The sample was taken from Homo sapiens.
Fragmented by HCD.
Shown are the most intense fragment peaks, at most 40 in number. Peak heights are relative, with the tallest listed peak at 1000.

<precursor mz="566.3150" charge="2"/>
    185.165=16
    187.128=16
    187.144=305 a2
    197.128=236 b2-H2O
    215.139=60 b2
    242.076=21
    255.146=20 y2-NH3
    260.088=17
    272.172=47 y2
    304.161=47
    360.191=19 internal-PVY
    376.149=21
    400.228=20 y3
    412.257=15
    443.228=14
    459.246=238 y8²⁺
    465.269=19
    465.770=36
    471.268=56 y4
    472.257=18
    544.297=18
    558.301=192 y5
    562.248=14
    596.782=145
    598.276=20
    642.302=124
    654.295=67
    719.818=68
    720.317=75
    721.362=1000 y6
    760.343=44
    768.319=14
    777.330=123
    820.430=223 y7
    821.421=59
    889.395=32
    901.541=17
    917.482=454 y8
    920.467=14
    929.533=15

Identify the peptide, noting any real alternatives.
TIPVYSAQPR (confidence 99%)

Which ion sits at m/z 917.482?
m/z 917.482 is assigned as y8, that is, the last 8 residues (PVYSAQPR), charge 1+.